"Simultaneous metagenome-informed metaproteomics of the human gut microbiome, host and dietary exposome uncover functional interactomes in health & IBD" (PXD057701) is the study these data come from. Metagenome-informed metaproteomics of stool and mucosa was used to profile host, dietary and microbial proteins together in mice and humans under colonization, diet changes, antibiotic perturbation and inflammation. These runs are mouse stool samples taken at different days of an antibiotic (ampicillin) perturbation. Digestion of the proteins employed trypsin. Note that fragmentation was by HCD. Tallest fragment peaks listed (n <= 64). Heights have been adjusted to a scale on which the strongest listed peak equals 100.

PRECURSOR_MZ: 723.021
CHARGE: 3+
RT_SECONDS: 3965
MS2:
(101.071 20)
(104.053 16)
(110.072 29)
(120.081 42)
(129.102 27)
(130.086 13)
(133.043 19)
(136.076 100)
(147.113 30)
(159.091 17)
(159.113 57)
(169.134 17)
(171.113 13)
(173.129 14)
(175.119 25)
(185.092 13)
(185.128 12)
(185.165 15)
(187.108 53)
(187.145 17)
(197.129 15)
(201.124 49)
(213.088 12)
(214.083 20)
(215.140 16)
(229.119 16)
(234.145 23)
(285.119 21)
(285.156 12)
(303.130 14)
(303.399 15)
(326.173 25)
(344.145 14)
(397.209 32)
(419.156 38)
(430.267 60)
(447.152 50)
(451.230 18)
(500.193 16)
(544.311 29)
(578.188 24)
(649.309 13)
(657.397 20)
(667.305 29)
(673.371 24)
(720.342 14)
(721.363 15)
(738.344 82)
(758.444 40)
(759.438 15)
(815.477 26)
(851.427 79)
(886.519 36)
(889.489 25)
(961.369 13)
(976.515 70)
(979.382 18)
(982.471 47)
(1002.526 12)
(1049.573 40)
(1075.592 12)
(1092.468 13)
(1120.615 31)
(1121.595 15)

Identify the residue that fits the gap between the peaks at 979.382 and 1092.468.
The distance between the peaks is 113.086, which fits the residue mass of leucine or isoleucine (L/I), 113.084.

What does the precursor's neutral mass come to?
In daltons, 2166.041, from (m/z − 1.00728) × 3.

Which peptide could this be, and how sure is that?
1. SVSC[Carbamidomethyl]DQSSQLVSMTLNPVSK (99%)

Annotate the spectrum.
Q immonium: 101.071
M immonium: 104.053
y1-18: 129.102
y1-17: 130.086
C(cam) immonium: 133.043
y1: 147.113
a2: 159.113
b2: 187.108
y2: 234.145
QSS-18 internal: 285.119
QSS internal: 303.130
y4: 430.267
y5: 544.311
y6: 657.397
y7: 758.444
y8: 889.489
b9-18: 961.369
y9: 976.515
b9: 979.382
y18-17^2: 982.471
y10: 1075.592
b10: 1092.468

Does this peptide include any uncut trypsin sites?
None present.

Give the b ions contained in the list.
b2, b9 and b10.